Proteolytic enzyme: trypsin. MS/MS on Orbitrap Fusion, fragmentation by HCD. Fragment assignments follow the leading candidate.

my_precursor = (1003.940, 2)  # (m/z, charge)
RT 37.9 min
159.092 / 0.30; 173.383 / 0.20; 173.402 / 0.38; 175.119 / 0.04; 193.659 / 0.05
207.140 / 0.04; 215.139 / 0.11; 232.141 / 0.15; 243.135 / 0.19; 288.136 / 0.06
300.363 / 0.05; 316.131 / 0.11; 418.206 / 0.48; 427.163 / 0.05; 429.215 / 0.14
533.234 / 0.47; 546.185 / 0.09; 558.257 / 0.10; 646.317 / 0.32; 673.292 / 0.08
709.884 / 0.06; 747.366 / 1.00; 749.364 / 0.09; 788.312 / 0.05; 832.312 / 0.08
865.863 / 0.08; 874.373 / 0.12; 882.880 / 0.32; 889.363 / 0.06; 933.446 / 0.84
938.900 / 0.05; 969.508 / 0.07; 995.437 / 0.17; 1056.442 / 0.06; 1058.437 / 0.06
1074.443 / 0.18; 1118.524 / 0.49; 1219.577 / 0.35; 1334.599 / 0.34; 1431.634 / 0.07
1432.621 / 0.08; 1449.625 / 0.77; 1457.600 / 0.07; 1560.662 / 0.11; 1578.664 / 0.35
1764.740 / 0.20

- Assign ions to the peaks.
  y1 +R 175.12
y2 +G 232.14
y4 +GE 418.21
y5 +D 533.23
y6 +L 646.32
y7 +T 747.37
y8 +W 933.45
y10 +NA 1118.52
y11 +T 1219.58
y12 +D 1334.60
y13 +D 1449.63
y14 +E 1578.66
y15 +W 1764.74
y15(2+) 882.88
b2 +LE 243.14
b3 +W 429.22
b4 +E 558.26
b6 +DD 788.31
b7 +T 889.36
b9 +NA 1074.44
y14-H2O 1560.66
y15-NH3(2+) 874.37
a2 215.14
precursor-NH3(2+) 995.44
internal-WT 288.14
internal-EW 316.13
internal-WEDD 546.19
imm W 159.09

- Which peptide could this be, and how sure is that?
  LEWEDDTNAWTLDGEGR, very high

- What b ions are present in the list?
  b2, b3, b4, b6, b7 and b9.

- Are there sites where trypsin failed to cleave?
  The peptide contains none.